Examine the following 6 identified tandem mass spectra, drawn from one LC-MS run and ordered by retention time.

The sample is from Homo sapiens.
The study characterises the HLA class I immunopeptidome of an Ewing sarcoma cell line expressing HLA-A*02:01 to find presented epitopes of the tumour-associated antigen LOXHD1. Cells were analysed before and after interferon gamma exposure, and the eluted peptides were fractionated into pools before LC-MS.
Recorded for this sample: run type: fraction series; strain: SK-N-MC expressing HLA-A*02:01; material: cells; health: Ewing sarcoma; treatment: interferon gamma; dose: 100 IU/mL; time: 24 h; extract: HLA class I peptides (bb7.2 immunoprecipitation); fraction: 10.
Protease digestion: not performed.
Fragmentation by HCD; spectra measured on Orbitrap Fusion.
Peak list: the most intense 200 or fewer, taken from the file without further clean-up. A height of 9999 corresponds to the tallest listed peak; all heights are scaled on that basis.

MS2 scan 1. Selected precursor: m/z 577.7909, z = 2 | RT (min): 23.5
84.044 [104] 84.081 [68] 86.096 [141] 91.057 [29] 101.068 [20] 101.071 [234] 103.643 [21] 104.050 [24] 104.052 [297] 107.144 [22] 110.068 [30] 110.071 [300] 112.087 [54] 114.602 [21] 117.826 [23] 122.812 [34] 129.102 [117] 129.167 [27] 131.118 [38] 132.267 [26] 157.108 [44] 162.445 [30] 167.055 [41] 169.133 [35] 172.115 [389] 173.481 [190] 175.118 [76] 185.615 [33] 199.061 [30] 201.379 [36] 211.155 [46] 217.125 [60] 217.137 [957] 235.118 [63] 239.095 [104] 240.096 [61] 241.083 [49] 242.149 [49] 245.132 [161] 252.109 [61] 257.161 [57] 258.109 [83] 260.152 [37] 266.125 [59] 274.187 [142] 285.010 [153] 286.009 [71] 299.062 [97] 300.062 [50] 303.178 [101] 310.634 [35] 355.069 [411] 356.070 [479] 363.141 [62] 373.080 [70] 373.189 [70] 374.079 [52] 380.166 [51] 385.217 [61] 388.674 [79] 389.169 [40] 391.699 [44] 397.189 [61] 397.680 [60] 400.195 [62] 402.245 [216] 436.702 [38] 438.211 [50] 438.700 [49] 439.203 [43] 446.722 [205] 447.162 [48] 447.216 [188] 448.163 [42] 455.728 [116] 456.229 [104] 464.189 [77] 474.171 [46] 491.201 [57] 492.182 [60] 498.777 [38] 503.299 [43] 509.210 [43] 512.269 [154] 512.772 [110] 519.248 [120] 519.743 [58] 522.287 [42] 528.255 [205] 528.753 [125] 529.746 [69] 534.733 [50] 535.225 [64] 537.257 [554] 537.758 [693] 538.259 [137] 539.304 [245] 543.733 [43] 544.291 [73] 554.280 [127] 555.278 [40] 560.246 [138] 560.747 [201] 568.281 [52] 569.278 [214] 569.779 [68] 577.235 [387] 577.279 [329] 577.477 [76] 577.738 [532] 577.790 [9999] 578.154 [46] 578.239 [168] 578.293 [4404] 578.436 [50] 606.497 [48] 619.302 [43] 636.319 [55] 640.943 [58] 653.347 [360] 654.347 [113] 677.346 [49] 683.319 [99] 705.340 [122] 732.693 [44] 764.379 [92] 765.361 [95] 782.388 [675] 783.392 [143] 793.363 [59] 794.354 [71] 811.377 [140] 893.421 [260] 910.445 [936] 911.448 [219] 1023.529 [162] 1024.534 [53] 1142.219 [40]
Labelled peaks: 274.19 = y2+ +RV; 402.25 = y3+ +Q; 539.30 = y4+ +H; 653.35 = y5+ +N; 782.39 = y6+ +E; 391.70 = y6++; 910.45 = y7+ +Q; 455.73 = y7++; 1023.53 = y8+ +L; 512.27 = y8++; 245.13 = b2+ +ML; 373.19 = b3+ +Q; 519.25 = b8++; 257.16 = y2-NH3+; 385.22 = y3-NH3+; 636.32 = y5-NH3+; 764.38 = y6-H2O+; 765.36 = y6-NH3+; 893.42 = y7-NH3+; 446.72 = y7-H2O++; 447.22 = y7-NH3++; 217.14 = a2+; 569.28 = p-NH3++; 577.79 = p++; 240.10 = int(QE-H2O); 242.15 = int(LQ); 252.11 = int(NH); 258.11 = int(QE); 266.13 = int(HQ); 380.17 = int(NHQ); 509.21 = int(QENH); 84.04 = imm. E-H2O; 86.10 = imm. L/I; 101.07 = imm. Q; 104.05 = imm. M; 110.07 = imm. H; 112.09 = imm. R-NH3; 456.23 = y7++ iso1; 512.77 = y8++ iso1; 569.78 = p-NH3++ iso1; 578.29 = p++ iso1; 654.35 = y5+ iso1; 783.39 = y6+ iso1; 911.45 = y7+ iso1; 1024.53 = y8+ iso1
Matches: {"MLQENHQRV": "very high, 99%"}

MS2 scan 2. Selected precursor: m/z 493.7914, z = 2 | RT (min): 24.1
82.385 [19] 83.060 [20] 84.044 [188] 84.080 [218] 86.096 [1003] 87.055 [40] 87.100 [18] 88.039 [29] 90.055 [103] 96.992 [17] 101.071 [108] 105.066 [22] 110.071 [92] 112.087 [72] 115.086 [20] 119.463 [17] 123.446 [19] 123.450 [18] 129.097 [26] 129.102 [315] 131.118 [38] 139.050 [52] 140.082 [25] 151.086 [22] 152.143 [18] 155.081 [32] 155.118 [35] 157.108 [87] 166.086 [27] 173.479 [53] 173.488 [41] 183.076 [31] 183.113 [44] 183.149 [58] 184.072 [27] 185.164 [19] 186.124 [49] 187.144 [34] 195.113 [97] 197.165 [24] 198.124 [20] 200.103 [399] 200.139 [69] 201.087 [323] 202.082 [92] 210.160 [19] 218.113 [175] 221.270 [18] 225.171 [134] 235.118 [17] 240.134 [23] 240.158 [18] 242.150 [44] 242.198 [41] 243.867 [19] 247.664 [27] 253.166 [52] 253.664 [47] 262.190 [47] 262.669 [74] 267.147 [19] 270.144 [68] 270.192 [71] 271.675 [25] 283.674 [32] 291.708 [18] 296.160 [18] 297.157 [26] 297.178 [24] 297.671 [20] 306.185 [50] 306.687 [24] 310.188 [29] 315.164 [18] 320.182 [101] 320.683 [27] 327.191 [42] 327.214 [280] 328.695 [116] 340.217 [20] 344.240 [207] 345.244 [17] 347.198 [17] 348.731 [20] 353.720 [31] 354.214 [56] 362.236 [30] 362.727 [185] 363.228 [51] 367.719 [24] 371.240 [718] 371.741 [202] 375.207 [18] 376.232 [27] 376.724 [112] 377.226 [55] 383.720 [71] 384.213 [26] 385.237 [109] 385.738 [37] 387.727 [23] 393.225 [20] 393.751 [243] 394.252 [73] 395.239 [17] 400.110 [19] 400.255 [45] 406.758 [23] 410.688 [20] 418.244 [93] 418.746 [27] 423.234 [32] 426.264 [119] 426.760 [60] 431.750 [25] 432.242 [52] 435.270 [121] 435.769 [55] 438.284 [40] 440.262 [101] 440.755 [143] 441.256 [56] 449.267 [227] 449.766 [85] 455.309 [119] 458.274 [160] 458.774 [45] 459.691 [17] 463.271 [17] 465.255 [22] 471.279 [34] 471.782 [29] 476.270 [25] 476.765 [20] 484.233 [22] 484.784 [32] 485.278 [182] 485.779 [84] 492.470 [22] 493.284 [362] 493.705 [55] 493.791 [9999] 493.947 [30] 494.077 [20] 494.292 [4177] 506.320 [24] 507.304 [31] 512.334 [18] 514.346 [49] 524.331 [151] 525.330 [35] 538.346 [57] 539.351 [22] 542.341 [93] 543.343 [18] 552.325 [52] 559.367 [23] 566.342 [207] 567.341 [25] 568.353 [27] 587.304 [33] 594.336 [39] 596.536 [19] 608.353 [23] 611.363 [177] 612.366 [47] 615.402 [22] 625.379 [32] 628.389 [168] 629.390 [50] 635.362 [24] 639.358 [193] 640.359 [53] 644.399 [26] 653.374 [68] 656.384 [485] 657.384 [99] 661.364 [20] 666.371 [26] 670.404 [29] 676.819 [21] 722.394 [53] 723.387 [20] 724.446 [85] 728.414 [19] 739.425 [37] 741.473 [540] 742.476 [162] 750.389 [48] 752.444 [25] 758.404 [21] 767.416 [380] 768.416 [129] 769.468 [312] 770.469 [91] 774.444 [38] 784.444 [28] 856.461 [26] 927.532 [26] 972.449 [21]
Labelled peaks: 90.06 = y1+ +A; 218.11 = y2+ +Q; 270.19 = b2+ +RL; 327.21 = b3+ +G; 455.31 = b4+ +K; 542.34 = b5+ +S; 271.68 = b5++; 656.38 = b6+ +N; 328.70 = b6++; 769.47 = b7+ +I; 385.24 = b7++; 449.27 = b8++ +Q; 200.10 = y2-H2O+; 201.09 = y2-NH3+; 253.17 = b2-NH3+; 310.19 = b3-NH3+; 438.28 = b4-NH3+; 524.33 = b5-H2O+; 262.67 = b5-H2O++; 639.36 = b6-NH3+; 320.18 = b6-NH3++; 752.44 = b7-NH3+; 376.23 = b7-H2O++; 376.72 = b7-NH3++; 440.26 = b8-H2O++; 440.76 = b8-NH3++; 242.20 = a2+; 514.35 = a5+; 628.39 = a6+; 741.47 = a7+; 484.78 = p-H2O++; 485.28 = p-NH3++; 493.79 = p++; 297.16 = int(SNI-H2O); 315.16 = int(SNI); 84.04 = imm. Q-NH3; 84.08 = imm. K-NH3; 86.10 = imm. L/I; 87.06 = imm. N; 101.07 = imm. Q; 112.09 = imm. R-NH3; 87.10 = imm. L/I iso1; 320.68 = b6-NH3++ iso1; 377.23 = b7-NH3++ iso1; 385.74 = b7++ iso1; 441.26 = b8-NH3++ iso1; 449.77 = b8++ iso1; 485.78 = p-NH3++ iso1; 494.29 = p++ iso1; 525.33 = b5-H2O+ iso1; 543.34 = b5+ iso1; 629.39 = a6+ iso1; 640.36 = b6-NH3+ iso1; 657.38 = b6+ iso1; 742.48 = a7+ iso1; 770.47 = b7+ iso1
Matches: {"RLGKSNIQA": "very high, 99%"}

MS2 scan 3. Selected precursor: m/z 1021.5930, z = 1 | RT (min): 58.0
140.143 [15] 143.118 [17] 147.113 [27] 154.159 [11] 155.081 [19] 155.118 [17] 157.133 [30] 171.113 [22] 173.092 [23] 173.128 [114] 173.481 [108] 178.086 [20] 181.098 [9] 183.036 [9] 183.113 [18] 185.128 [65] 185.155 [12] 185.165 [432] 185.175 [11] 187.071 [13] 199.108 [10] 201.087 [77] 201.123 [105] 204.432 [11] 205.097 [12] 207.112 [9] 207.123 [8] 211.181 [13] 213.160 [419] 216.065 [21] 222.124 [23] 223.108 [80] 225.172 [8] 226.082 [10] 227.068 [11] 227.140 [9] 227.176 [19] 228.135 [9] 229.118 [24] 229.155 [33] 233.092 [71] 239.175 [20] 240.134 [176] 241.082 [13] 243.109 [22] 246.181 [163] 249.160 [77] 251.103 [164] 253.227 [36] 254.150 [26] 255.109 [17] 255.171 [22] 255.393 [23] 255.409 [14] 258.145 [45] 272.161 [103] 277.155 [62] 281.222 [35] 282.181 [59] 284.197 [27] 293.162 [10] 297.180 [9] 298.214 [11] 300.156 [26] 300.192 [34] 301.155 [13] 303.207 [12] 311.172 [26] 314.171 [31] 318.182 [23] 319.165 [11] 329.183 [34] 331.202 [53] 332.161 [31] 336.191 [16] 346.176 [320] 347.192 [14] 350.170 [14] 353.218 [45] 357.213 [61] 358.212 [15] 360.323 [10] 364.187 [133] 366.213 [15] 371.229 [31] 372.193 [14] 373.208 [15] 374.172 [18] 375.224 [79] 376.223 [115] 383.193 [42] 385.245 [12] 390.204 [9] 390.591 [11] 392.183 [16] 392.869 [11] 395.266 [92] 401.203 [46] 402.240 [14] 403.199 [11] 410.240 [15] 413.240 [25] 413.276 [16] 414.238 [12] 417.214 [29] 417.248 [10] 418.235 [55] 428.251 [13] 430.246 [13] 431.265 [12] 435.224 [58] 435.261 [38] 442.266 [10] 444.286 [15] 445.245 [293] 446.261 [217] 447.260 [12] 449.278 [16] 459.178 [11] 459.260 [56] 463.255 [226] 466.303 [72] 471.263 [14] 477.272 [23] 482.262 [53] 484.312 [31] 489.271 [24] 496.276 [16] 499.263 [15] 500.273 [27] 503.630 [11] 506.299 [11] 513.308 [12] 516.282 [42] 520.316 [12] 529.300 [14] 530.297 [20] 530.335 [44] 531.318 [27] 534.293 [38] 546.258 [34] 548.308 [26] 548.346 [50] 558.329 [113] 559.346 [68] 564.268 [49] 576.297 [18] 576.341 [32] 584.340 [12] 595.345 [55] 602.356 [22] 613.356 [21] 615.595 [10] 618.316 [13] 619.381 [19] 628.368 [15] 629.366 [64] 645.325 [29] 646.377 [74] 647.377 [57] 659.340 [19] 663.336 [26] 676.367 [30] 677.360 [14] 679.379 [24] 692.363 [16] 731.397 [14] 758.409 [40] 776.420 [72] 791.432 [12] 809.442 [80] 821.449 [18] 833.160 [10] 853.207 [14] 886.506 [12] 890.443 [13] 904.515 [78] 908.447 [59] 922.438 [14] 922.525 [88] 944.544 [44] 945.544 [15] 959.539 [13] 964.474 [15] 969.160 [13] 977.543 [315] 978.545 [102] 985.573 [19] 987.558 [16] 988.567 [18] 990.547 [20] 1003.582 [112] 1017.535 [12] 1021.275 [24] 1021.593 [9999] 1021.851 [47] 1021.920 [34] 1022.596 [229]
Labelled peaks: 246.18 = y2+ +KV; 375.22 = y3+ +E; 446.26 = y4+ +A; 559.35 = y5+ +I; 646.38 = y6+ +S; 809.44 = y7+ +Y; 922.53 = y8+ +L; 213.16 = b2+ +VL; 376.22 = b3+ +Y; 463.26 = b4+ +S; 576.34 = b5+ +I; 776.42 = b7+ +AE; 904.52 = b8+ +K; 357.21 = y3-H2O+; 428.25 = y4-H2O+; 628.37 = y6-H2O+; 791.43 = y7-H2O+; 445.25 = b4-H2O+; 558.33 = b5-H2O+; 629.37 = b6-H2O+; 758.41 = b7-H2O+; 886.51 = b8-H2O+; 185.17 = a2+; 435.26 = a4+; 548.35 = a5+; 1003.58 = p-H2O+; 1021.59 = p+; 254.15 = int(SIA-H2O); 272.16 = int(SIA); 311.17 = int(AEK-H2O); 314.17 = int(IAE); 329.18 = int(AEK); 346.18 = int(LYS-H2O); 364.19 = int(LYS); 401.20 = int(SIAE); 435.22 = int(YSIA); 442.27 = int(IAEK); 477.27 = int(LYSI); 447.26 = y4+ iso1; 647.38 = y6+ iso1; 1022.60 = p+ iso1
Matches: {"VLYSIAEKV": "very high, 99%"}

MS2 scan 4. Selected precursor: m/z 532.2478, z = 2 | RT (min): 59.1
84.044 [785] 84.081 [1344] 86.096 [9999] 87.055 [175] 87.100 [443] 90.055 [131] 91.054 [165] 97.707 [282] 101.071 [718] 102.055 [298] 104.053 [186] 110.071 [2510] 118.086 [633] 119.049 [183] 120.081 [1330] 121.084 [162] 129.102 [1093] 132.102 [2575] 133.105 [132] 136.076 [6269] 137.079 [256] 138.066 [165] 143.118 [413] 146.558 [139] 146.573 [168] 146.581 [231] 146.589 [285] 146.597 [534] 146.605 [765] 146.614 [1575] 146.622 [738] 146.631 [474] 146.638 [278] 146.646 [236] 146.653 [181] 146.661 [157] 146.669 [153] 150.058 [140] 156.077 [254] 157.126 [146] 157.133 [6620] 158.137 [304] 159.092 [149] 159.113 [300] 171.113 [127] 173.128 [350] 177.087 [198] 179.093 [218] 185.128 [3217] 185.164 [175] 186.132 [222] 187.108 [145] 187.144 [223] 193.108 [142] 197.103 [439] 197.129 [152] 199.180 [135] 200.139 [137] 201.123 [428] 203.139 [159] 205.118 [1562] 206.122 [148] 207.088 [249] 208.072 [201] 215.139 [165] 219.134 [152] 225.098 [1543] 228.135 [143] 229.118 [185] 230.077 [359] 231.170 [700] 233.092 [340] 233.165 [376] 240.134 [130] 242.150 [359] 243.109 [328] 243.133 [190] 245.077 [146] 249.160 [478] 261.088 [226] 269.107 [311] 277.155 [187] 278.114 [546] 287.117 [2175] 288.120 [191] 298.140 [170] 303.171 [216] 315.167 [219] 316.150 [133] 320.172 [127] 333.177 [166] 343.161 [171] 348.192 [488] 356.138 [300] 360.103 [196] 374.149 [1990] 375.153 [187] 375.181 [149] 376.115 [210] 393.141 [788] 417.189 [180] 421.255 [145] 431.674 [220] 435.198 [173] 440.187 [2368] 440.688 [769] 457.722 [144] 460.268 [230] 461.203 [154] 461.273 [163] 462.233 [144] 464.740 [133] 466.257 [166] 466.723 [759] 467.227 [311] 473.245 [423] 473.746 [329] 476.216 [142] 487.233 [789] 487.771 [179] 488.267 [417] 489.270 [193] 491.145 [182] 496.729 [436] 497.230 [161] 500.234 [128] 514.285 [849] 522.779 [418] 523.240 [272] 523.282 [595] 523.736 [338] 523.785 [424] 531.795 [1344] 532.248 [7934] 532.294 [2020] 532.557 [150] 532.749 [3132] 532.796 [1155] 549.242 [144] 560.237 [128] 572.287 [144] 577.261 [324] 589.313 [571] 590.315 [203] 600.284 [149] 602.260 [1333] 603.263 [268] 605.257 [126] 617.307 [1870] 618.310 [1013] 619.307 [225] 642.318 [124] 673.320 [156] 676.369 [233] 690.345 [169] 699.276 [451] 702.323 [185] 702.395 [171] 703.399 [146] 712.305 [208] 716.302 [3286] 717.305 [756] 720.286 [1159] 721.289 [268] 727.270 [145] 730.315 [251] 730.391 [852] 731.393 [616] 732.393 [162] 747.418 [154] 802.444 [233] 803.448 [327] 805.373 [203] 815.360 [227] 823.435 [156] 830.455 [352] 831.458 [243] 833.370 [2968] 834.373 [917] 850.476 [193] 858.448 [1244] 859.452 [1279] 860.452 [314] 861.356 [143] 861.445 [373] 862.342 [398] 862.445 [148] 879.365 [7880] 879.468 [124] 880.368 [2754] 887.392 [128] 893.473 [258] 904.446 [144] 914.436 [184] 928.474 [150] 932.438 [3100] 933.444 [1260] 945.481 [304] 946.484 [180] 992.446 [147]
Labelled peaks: 150.06 = y1+ +M; 287.12 = y2+ +H; 374.15 = y3+ +S; 487.23 = y4+ +I; 602.26 = y5+ +D; 716.30 = y6+ +N; 879.37 = y7+ +Y; 440.19 = y7++; 992.45 = y8+ +L; 496.73 = y8++; 185.13 = b2+ +AL; 348.19 = b3+ +Y; 462.23 = b4+ +N; 577.26 = b5+ +D; 690.35 = b6+ +I; 914.44 = b8+ +SH; 457.72 = b8++; 269.11 = y2-H2O+; 356.14 = y3-H2O+; 699.28 = y6-NH3+; 861.36 = y7-H2O+; 862.34 = y7-NH3+; 431.67 = y7-NH3++; 560.24 = b5-NH3+; 673.32 = b6-NH3+; 157.13 = a2+; 523.24 = p-H2O++; 523.74 = p-NH3++; 532.25 = p++; 173.13 = int(IS-CO); 197.10 = int(SH-CO); 201.12 = int(IS); 207.09 = int(SH-H2O); 225.10 = int(SH); 229.12 = int(DI); 230.08 = int(ND); 249.16 = int(LY-CO); 277.16 = int(LY); 278.11 = int(YN); 298.14 = int(DIS-H2O); 316.15 = int(DIS); 343.16 = int(NDI); 393.14 = int(YND); 86.10 = imm. L/I; 87.06 = imm. N; 104.05 = imm. M; 110.07 = imm. H; 136.08 = imm. Y; 87.10 = imm. L/I iso1; 137.08 = imm. Y iso1; 158.14 = a2+ iso1; 186.13 = b2+ iso1; 288.12 = y2+ iso1; 375.15 = y3+ iso1; 440.69 = y7++ iso1; 497.23 = y8++ iso1; 532.75 = p++ iso1; 603.26 = y5+ iso1; 717.31 = y6+ iso1; 880.37 = y7+ iso1
Matches: {"ALYNDISHM": "very high, 99%"}

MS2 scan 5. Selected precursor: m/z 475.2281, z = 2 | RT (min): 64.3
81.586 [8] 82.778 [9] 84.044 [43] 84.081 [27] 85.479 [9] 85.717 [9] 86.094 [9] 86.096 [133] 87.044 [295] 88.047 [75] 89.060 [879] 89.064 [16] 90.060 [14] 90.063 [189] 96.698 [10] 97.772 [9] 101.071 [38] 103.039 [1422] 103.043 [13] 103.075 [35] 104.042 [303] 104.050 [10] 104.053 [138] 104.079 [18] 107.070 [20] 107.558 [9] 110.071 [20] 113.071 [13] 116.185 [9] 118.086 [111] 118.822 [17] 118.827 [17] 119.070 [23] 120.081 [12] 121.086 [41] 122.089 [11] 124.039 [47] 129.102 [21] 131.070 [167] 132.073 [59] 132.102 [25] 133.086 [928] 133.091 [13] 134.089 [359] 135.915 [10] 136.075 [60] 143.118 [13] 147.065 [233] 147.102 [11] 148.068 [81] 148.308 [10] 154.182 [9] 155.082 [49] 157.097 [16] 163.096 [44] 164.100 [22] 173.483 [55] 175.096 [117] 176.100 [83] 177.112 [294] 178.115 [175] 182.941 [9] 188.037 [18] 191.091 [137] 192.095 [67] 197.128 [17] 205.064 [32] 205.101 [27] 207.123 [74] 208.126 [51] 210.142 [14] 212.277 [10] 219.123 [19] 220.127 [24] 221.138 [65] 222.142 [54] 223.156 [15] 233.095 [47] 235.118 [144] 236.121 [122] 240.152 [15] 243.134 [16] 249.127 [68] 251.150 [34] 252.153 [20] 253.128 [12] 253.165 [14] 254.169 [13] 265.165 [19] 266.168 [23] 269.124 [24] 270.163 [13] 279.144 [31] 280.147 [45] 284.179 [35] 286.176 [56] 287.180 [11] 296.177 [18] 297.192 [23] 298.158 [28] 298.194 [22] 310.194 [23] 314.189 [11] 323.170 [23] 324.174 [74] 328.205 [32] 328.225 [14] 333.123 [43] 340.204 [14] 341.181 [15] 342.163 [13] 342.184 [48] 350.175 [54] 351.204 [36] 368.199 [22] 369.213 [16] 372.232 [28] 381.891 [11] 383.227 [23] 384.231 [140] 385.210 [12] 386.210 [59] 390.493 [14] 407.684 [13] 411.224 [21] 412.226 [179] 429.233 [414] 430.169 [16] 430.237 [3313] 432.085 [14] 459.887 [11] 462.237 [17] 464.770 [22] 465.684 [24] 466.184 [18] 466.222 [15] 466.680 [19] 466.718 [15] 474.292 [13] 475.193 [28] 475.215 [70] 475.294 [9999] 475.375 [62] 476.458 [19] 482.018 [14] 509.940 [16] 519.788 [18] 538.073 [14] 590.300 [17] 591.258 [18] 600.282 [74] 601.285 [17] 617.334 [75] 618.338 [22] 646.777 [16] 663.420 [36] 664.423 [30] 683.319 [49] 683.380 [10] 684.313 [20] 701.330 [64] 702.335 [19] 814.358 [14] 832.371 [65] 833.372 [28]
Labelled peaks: 118.09 = y1+ +V; 249.13 = y2+ +M; 350.18 = y3+ +T; 617.33 = y6+ +PGL; 205.06 = b2+ +GM(ox); 333.12 = b3+ +Q; 600.28 = b6+ +PGL; 701.33 = b7+ +T; 832.37 = b8+ +M; 269.12 = b3-CH4SO+; 683.32 = b7-H2O+; 814.36 = b8-H2O+; 466.22 = p-H2O++; 466.72 = p-NH3++; 84.04 = imm. Q-NH3; 86.10 = imm. L/I; 101.07 = imm. Q; 104.05 = imm. M; 601.29 = b6+ iso1; 618.34 = y6+ iso1; 702.34 = b7+ iso1; 833.37 = b8+ iso1
Matches: {"GM(ox)QPGLTMV": "high, 90%"}

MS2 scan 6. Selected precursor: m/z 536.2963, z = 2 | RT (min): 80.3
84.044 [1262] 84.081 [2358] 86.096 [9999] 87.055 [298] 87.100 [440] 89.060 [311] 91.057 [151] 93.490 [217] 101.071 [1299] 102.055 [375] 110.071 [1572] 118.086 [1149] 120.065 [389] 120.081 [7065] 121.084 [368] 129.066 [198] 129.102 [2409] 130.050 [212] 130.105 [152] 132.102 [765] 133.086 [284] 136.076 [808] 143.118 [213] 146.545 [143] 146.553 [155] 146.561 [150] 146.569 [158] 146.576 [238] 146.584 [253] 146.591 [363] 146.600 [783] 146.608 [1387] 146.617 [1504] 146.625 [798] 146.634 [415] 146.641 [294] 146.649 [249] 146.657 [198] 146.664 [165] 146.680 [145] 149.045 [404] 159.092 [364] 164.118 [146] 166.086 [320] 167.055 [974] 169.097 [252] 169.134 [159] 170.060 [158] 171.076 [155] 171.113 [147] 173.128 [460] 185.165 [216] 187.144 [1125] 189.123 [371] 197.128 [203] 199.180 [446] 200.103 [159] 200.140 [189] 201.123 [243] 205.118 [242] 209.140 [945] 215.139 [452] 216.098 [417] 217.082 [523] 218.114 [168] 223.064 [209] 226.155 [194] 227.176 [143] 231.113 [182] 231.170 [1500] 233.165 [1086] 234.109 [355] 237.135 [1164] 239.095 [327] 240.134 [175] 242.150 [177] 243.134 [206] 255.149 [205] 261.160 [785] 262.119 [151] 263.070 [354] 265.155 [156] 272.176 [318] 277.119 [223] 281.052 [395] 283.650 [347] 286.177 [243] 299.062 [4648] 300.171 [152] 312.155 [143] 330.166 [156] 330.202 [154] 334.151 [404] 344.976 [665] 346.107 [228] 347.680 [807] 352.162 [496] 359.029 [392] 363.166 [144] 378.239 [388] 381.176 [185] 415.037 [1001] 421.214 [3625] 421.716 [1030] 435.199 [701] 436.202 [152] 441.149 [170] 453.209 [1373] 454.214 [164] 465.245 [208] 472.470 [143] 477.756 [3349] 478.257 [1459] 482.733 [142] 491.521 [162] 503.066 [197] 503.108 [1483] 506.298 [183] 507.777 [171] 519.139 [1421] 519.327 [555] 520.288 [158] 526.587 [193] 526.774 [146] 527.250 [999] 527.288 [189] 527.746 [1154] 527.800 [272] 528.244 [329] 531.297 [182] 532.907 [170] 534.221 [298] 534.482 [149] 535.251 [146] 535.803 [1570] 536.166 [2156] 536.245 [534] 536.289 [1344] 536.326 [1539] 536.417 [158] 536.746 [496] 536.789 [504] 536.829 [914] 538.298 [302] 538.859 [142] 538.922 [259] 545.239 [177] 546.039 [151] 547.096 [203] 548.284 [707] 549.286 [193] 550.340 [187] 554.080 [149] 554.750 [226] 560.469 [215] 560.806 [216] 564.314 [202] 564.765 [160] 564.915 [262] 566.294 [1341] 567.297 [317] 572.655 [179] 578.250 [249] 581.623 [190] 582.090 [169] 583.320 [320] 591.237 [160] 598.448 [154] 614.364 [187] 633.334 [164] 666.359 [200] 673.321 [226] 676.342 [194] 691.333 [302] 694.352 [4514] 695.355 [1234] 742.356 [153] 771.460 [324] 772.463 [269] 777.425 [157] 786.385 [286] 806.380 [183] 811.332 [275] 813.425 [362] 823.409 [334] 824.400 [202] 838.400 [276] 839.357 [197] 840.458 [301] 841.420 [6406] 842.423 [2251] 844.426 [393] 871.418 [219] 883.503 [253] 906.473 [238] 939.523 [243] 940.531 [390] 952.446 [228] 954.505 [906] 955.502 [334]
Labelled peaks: 118.09 = y1+ +V; 231.17 = y2+ +L; 378.24 = y3+ +F; 506.30 = y4+ +Q; 237.14 = b2+ +HV; 352.16 = b3+ +D; 453.21 = b4+ +T; 566.29 = b5+ +I; 283.65 = b5++; 694.35 = b6+ +Q; 347.68 = b6++; 841.42 = b7+ +F; 421.21 = b7++; 954.51 = b8+ +L; 477.76 = b8++; 334.15 = b3-H2O+; 435.20 = b4-H2O+; 548.28 = b5-H2O+; 676.34 = b6-H2O+; 823.41 = b7-H2O+; 824.40 = b7-NH3+; 209.14 = a2+; 538.30 = a5+; 666.36 = a6+; 813.43 = a7+; 527.29 = p-H2O++; 187.14 = int(TI-CO); 197.13 = int(TI-H2O); 215.14 = int(TI); 217.08 = int(DT); 233.17 = int(FL-CO); 242.15 = int(IQ); 261.16 = int(FL); 312.16 = int(DTI-H2O); 330.17 = int(DTI); 84.04 = imm. Q-NH3; 86.10 = imm. L/I; 101.07 = imm. Q; 110.07 = imm. H; 120.08 = imm. F; 87.10 = imm. L/I iso1; 121.08 = imm. F iso1; 421.72 = b7++ iso1; 436.20 = b4-H2O+ iso1; 454.21 = b4+ iso1; 478.26 = b8++ iso1; 549.29 = b5-H2O+ iso1; 567.30 = b5+ iso1; 695.36 = b6+ iso1; 842.42 = b7+ iso1; 955.50 = b8+ iso1
Matches: {"HVDTIQFLV": "very high, 99%"}